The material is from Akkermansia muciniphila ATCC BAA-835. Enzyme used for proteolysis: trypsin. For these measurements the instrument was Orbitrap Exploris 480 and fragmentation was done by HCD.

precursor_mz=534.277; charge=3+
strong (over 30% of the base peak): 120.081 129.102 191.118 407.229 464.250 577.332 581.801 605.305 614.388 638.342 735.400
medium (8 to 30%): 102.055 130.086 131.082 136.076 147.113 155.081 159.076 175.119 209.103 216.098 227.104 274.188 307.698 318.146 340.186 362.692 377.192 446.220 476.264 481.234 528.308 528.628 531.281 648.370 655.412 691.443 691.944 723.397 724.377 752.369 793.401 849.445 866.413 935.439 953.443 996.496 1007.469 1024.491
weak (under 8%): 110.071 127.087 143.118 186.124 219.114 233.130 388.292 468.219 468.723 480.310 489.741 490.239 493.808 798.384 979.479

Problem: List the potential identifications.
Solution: {"GYRVEFNSAIGPYK": "near certain, 99%"}

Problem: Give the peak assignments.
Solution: {"immonium E": 102.055, "immonium F": 120.081, "internal-GP-CO": 127.087, "y1-H2O": 129.102, "y1-NH3": 130.086, "internal-SA-CO": 131.082, "immonium Y": 136.076, "y1": 147.113, "internal-GP": 155.081, "internal-SA": 159.076, "internal-GPY": 318.146, "b3": 377.192, "y3": 407.229, "y4": 464.250, "b8-H2O++": 468.219, "b8-H2O++ iso1": 468.723, "b4": 476.264, "y9-NH3++": 490.239, "y5": 577.332, "b5": 605.305, "y6": 648.370, "a6": 724.377, "y7": 735.400, "b6": 752.369, "y8": 849.445, "b7": 866.413, "b8-H2O": 935.439, "b8": 953.443, "y9-NH3": 979.479, "b9-NH3": 1007.469, "b9": 1024.491}

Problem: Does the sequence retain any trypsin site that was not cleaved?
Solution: 1 found, after R3.